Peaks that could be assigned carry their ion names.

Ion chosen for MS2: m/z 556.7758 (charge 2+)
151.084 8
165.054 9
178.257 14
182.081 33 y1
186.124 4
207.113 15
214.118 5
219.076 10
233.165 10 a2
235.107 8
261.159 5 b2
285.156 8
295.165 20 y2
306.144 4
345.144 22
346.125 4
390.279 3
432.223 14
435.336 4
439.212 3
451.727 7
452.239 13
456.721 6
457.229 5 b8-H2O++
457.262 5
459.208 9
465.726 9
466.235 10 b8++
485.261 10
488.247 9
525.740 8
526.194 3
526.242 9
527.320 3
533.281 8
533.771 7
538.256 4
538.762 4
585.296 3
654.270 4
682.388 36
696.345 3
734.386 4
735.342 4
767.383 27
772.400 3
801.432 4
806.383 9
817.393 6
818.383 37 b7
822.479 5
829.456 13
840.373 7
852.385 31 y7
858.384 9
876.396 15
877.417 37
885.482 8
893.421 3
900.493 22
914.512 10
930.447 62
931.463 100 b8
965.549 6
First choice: FIAEHGYLY
Certainty: leaning, 70%
Next best: FIGDRDNLY, doubtful, 10%; none of these, doubtful, 20%
Different peptides fit this precursor.
Probably co-isolated: SFAARSFYY (2+, m/z 556.26): b2 235.107, b3 306.144, y2 345.144, b5 533.281, y5 735.342, b7 767.383, y6 806.383, y7 877.417, b8 930.447

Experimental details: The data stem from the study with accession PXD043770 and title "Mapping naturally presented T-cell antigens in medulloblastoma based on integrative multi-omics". Sample source (organism): Homo sapiens. Recorded for this sample: material: brain tumor tissue; clinical group: medulloblastoma; extract: HLA class I immunoprecipitation (W6/32). Which protease was used? None; the peptides were measured undigested. Spectra were recorded on Orbitrap Fusion Lumos using CID fragmentation.